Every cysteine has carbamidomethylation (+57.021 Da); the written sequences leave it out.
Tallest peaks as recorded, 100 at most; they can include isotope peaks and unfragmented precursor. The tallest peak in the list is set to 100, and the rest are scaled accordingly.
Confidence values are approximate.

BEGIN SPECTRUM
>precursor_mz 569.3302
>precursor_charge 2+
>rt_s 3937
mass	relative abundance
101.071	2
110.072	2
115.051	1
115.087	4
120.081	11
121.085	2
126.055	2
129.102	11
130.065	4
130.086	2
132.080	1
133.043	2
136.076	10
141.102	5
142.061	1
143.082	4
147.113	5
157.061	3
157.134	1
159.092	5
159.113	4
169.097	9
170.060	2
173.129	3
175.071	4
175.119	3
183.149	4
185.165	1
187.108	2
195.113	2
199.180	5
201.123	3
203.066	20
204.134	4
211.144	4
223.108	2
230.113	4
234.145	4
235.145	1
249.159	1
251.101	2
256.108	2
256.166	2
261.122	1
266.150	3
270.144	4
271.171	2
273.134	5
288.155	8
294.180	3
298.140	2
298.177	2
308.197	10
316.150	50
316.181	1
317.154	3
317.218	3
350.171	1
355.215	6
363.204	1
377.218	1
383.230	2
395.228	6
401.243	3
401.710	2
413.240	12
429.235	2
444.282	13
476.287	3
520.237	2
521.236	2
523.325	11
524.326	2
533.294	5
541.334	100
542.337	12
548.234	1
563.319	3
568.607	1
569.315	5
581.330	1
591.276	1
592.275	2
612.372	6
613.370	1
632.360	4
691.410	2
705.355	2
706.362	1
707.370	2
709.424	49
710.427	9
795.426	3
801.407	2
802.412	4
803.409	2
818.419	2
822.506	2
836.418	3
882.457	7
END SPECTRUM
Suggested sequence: SDLIPAPPLSK (99%)
Calculated mass: 1136.6441 Da
Matched intensity: 69%
Cleavages seen: 8 of 10
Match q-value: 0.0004
Source protein: Neutrophil gelatinase-associated lipocalin (LCN2, P80188)
Residues: 25-35
Observed mass: 1136.646 Da
Cleavage: one end was not made by the enzyme
Peaks accounted for:
| m/z | ion |
|---|---|
| 541.334 | y5 |
| 316.150 | b3 |
| 709.424 | y7 |
| 203.066 | b2 |
| 444.282 | y4 |
| 542.337 | y5 isotope |
| 129.102 | y1-H2O |
| 523.325 | y5-H2O |
| 308.197 | int(PPL) |
| 710.427 | y7 isotope |
| 169.097 | int(PA) |
| 288.155 | a3 |
| 612.372 | y6 |
| 355.215 | y7++ |
| 395.228 | int(PPLS) |
| 141.102 | int(PA-CO) |
| 147.113 | y1 |
| 175.071 | a2 |
| 183.149 | int(IP-CO) |
| 234.145 | y2 |
| 211.144 | int(IP) |
| 266.150 | int(PAP) |
| 563.319 | int(PAPPLS) |
| 317.154 | b3 isotope |
| 476.287 | int(PAPPL) |
| 201.123 | int(LS) |
| 173.129 | int(LS-CO) |
| 401.243 | a4 |
| 130.086 | y1-NH3 |
| 195.113 | int(PP) |
| 298.140 | b3-H2O |
| 429.235 | b4 |
| 271.171 | y5++ |
| 822.506 | y8 |
| 298.177 | y6-NH3++ |
| 691.410 | y7-H2O |
| 524.326 | y5-H2O isotope |
| 363.204 | int(PAPP) |
| 613.370 | y6 isotope |

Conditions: Species in the dataset: Mycobacterium tuberculosis and Homo sapiens. Sample details: extract: FASP tryptic digest. Protease used: trypsin. Fragmentation by HCD; spectra measured on Q Exactive.